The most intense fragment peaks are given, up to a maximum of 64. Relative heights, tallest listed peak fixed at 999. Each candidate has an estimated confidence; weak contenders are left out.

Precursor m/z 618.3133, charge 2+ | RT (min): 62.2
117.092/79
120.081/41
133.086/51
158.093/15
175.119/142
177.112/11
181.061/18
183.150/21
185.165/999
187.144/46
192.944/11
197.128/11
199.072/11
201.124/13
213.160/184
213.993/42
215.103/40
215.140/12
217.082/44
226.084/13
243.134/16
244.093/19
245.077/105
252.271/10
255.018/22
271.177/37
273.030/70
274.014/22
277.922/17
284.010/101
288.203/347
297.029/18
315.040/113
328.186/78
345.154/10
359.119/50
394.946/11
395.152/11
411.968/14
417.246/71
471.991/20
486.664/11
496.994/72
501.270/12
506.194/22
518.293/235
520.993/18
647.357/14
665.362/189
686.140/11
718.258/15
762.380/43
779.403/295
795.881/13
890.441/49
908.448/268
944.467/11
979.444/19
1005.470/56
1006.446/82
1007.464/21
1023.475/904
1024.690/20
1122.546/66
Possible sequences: {"LVDENFTELR": "90%"}
Monoisotopic mass: 1234.6194 Da
Precursor mass error: -5.9 ppm
Intensity explained: 82%
From protein: Ubiquitin-conjugating enzyme E2 K (UBE2K, P61086)
Location: 31-40
Taxon: Homo sapiens
Measured neutral mass: 1234.612 Da
Fragment matches: a2 (185.165), y8 (1023.475), y2 (288.203), y6 (779.403), y7 (908.448), y4 (518.293), y5 (665.362), b2 (213.160), y1 (175.119), int. DE (245.077), y8-NH3 (1006.446), b3 (328.186), y3 (417.246), y9 (1122.546), y8-H2O (1005.470), int. DEN (359.119), y7-H2O (890.441), int. DE-CO (217.082), y6-NH3 (762.380), Imm-F (120.081), int. VD (215.103), y2-NH3 (271.177), int. EN (244.093), int. EL (243.134), y1-NH3 (158.093), y5-H2O (647.357), int. EN-H2O (226.084), y4-NH3 (501.270), int. EL-CO (215.140)

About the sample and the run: Sample from Homo sapiens. Fragmentation technique: HCD.